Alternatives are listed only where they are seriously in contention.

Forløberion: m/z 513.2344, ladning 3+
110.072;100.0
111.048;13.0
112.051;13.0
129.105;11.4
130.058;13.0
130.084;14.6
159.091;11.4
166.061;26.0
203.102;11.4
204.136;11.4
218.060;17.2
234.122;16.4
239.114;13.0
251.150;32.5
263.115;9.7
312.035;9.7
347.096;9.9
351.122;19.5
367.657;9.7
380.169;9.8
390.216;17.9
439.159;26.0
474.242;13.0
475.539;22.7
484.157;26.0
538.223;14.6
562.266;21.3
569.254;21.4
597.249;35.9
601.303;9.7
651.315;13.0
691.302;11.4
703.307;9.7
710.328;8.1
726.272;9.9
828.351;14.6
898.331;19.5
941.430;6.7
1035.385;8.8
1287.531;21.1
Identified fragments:
- imm H, 110.072
- y1-NH3, 130.084
- imm W, 159.091
- y2, 204.136
- int. GC[+57.0215], 218.060
- b2, 251.150
- y3, 390.216
- int. HEGD, 439.159
- y12^3, 475.539
- int. HGC[+57.0215]E, 484.157
- y5, 562.266
- b5, 597.249
- y6, 691.302
- b6, 710.328
- y7, 828.351
- y8, 941.430
- y11, 1287.531
ID: IHGC[+57.0215]ELHEGDWGK - high
Modifications: carbamidomethylation on C4
Elemental formula: C66H96N20O21S
Calculated mass: 1536.6780 Da
Error: +2.2 ppm
Matched intensity: 57%
Bonds covered: 8 of 12

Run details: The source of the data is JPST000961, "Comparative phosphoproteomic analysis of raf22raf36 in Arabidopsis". The sample was prepared from Arabidopsis thaliana. The digest was prepared with trypsin. Tandem mass spectra were obtained on TripleTOF 5600.